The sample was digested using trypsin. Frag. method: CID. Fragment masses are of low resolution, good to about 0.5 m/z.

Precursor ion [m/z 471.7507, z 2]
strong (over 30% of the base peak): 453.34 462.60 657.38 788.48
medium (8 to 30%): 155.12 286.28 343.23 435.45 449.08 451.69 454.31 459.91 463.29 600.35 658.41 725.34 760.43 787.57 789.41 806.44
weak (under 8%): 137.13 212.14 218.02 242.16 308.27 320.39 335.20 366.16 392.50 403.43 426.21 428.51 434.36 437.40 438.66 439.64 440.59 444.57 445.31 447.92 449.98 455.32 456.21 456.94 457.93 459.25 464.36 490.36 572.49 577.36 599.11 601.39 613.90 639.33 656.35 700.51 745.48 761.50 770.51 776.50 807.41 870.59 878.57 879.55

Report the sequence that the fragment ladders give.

The precursor m/z of 471.7507 at charge 2+ translates to a neutral mass of 941.487 Da.

The y-ion series, read from the C-terminus, with a start of 19.018 (water plus a proton):
y? 155.12: +136.10 = a stretch of undetermined residues
y? 286.28: +131.16 = M
y? 343.23: +56.95 = G
y? 490.36: +147.13 = F
y? 577.36: +87.00 = S
y? 776.50: +199.14 = perhaps A + K/Q (order unknown)
Between the last y ion and the whole peptide (MH+): 165.99 = a stretch of undetermined residues

From a start of one proton (1.007), the b ions read from the N-terminal end:
b? 366.16: +365.15 = a stretch of undetermined residues
b? 453.34: +87.18 = S
b? 600.35: +147.01 = F
b? 657.38: +57.03 = G
b? 788.48: +131.10 = M
Remaining mass between the last b ion and MH+ - H2O: 136.00 = a stretch of undetermined residues

These singly charged ions give only part of the sequence: (165.99 Da)(199.14 Da)SFGM(136.10 Da).

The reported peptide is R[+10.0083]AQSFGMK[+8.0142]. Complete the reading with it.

165.99 Da is R[+10.0083], whose residues add up to 166.109.
199.14 Da is AQ, whose residues add up to 199.096.
136.10 Da is K[+8.0142], whose residues add up to 136.109.
Peptide mass: 941.487 Da (calculated).

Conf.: 99%
Fragment ions:
* 137.13 = y1-H2O
* 155.12 = y1
* 286.28 = y2
* 343.23 = y3
* 366.16 = b3
* 453.34 = b4
* 462.60 = precursor-H2O 2+
* 490.36 = y4
* 577.36 = y5
* 600.35 = b5
* 601.39 = b5 M+1
* 639.33 = b6-H2O
* 657.38 = b6
* 658.41 = b6 M+1
* 760.43 = a7
* 776.50 = y7
* 788.48 = b7
* 789.41 = b7 M+1